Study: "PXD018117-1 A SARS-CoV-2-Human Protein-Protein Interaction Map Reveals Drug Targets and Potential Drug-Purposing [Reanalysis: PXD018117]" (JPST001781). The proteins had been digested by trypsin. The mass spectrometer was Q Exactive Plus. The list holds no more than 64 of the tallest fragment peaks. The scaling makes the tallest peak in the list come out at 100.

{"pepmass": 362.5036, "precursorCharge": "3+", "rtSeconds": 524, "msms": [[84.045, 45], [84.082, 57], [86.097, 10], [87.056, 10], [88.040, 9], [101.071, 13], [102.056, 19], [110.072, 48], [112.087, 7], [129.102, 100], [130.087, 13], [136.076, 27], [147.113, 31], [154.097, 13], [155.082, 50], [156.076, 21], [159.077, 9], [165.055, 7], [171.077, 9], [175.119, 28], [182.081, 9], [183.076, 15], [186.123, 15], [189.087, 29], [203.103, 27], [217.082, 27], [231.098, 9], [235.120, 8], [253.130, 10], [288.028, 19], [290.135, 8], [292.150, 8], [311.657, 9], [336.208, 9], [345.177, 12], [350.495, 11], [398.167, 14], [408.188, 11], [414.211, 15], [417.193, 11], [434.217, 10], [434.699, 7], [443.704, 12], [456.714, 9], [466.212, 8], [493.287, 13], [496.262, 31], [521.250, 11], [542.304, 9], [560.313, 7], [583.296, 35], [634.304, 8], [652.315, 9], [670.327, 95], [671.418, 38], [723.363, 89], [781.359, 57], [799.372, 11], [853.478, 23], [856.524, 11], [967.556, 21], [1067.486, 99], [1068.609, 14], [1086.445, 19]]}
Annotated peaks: 156.076 y1 +H; 253.130 y2 +P; 496.262 y4 +SR; 583.296 y5 +S; 292.150 y5++; 670.327 y6 +S; 799.372 y7 +E; 443.704 y8++ +S; 417.193 b8++; 235.120 y2-H2O; 652.315 y6-H2O; 781.359 y7-H2O; 434.699 y8-H2O++; 183.076 b2-NH3; 398.167 b4-H2O; 408.188 b8-H2O++; 456.714 b9-H2O++; 101.071 a1; 84.045 imm(E-H2O); 102.056 imm(E); 110.072 imm(H); 112.087 imm(R-NH3)
Peptide candidates:
#1 QASESSSRPH	high, 99%
Modified residues: none; Calculated monoisotopic mass: 1084.4897 Da; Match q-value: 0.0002; Observed mass: 1084.489 Da; Order not shown by the fragments: Q1-A2, S7-R8